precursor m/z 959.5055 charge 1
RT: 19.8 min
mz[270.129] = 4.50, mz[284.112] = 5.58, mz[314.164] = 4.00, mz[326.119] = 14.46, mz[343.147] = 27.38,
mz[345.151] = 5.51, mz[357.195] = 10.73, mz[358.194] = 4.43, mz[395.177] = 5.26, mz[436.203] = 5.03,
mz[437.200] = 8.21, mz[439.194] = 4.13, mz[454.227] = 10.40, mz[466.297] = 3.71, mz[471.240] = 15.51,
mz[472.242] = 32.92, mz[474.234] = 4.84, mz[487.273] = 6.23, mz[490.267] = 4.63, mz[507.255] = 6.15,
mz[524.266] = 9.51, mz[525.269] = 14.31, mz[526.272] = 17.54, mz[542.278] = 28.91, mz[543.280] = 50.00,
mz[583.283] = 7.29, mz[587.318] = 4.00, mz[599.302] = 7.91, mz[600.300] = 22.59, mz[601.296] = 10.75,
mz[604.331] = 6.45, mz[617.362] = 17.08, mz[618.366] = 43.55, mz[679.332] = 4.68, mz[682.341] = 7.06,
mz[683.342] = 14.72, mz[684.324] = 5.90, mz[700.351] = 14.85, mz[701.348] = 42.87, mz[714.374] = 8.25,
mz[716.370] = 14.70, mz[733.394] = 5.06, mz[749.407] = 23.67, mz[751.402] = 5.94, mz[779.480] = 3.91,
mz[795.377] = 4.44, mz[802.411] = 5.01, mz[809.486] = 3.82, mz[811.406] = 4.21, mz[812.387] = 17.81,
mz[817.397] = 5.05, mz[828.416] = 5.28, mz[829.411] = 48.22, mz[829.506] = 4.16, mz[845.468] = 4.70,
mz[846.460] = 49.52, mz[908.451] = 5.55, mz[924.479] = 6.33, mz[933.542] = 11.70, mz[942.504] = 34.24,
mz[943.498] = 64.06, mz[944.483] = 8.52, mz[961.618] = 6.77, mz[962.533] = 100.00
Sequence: NPMKAGTQL
Confidence: 99%
Modified residues: none | Calculated monoisotopic mass: 958.4906 Da | Precursor error: +7.9 ppm | Backbone bonds with an ion: 7 of 8 | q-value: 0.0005
Labelled peaks: {"y6": 617.36, "y8 +PM": 845.47, "b3 +NPM": 343.15, "b4 +K": 471.24, "b5 +A": 542.28, "b6 +G": 599.30, "b7 +T": 700.35, "b8 +Q": 828.42, "y5-NH3": 472.24, "b4-NH3": 454.23, "b5-H2O": 524.27, "b5-NH3": 525.27, "b7-H2O": 682.34, "b7-NH3": 683.34, "b8-NH3": 811.41, "precursor-NH3": 942.50, "PMK internal": 357.20, "PMK internal M+1": 358.19}

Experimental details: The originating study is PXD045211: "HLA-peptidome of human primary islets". The sample was obtained from Homo sapiens. Sample conditions: material: pancreatic islets; clinical group: non-diabetic donor; treatment: none (untreated); extract: HLA class I-bound peptides (W6/32 immunoprecipitation). Digestion: none; peptides measured without protease treatment. Which instrument? timsTOF SCP.